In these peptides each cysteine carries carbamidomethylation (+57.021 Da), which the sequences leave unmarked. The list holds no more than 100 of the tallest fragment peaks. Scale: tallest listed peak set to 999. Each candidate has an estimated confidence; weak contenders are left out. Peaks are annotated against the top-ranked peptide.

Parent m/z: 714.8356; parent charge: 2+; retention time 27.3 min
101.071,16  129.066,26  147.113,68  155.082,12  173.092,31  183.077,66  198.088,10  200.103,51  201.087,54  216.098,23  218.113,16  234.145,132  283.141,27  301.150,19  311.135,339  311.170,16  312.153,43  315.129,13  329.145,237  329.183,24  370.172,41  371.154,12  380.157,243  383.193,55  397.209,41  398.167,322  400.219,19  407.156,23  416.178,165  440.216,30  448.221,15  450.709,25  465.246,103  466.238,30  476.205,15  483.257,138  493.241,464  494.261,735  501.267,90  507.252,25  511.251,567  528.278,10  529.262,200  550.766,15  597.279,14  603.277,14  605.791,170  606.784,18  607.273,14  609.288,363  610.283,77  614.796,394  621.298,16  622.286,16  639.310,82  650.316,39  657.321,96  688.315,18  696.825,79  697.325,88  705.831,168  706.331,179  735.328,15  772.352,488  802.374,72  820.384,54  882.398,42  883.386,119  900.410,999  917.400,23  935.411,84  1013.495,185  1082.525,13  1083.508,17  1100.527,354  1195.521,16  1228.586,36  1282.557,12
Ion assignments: imm(Q) at 101.071, y1 at 147.113, a2 at 173.092, b2-H2O at 183.077, int QS-H2O at 198.088, int AQ at 200.103, b2 at 201.087, int QS at 216.098, y2 at 234.145, a3 at 301.150, b3-H2O at 311.135, int QSI-H2O at 311.170, b3 at 329.145, int QSI at 329.183, y3 at 397.209, b4-H2O at 398.167, int AQSI at 400.219, int QYD at 407.156, b4 at 416.178, y7^2 at 450.709, y4 at 494.261, a5 at 501.267, y8^2 at 507.252, b5-H2O at 511.251, b5 at 529.262, y9^2 at 550.766, y10-H2O^2 at 605.791, y5 at 609.288, y10^2 at 614.796, b6-H2O at 639.310, y11^2 at 650.316, b6 at 657.321, p-H2O^2 at 705.831, p-H2O^2+i at 706.331, y6 at 772.352, b7-H2O at 802.374, b7 at 820.384, y7-H2O at 882.398, y7-NH3 at 883.386, y7 at 900.410, b8-H2O at 917.400, b8 at 935.411, y8 at 1013.495, y9-H2O at 1082.525, y9-NH3 at 1083.508, y9 at 1100.527, b10 at 1195.521, y10 at 1228.586, b11 at 1282.557
First choice: EAQSIQYDPYSK [confident]
Modifications: none
Chemical formula: C63H93N15O23
Calculated monoisotopic mass: 1427.6569 Da
Precursor error: -0.2 ppm
Share of listed intensity explained: 81%
Bonds covered: 11 of 11
Neutral mass: 1427.657 Da
Residues whose order the peaks leave open: none

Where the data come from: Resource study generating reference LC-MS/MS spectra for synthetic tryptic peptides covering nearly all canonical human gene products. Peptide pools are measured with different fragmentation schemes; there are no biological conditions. Recorded for this sample: run type: standard. The experiment used HCD for fragmentation. The sample consists of synthetic peptides.